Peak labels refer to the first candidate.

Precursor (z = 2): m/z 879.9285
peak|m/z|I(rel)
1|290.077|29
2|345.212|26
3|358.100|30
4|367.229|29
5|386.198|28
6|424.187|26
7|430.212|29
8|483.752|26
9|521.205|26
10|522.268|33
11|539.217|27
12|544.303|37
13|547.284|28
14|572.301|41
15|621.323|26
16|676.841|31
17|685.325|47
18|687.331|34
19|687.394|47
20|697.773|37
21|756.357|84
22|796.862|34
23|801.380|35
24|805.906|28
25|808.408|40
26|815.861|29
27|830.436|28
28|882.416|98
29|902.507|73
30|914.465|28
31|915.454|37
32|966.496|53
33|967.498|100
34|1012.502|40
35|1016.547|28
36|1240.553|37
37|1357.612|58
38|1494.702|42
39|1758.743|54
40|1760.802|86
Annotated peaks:
ion	m/z
y4	522.268
y5 +Y	685.325
y6 +A	756.357
y8 +PI	966.496
y8(2+)	483.752
y10 +C(cam)N	1240.553
y5-CH4SO	621.323
y9-CH4SO	1016.547
Best candidate: LLYEC(cam)NPIAYVM(ox)EK
Match probability: 0.90
Molecular formula: C79H123N17O24S2; Theoretical neutral mass: 1757.8368 Da; Precursor error: +3.2 ppm; Share of listed intensity explained: 20%; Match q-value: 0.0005; Neutral mass: 1757.842 Da; Order taken from the database: L1-E4, C5-N6, P7-I8, V11-K14

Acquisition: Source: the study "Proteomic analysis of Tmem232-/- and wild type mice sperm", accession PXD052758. Taxonomy: Mus musculus. Sample details: material: sperm from caudal epididymis; time: 8 weeks old; multiplexed genotypes: Tmem232 knockout and wild type. The digesting enzyme was trypsin. For these measurements the instrument was timsTOF Pro. Charge deconvolution was applied to those fragments whose charge was readable.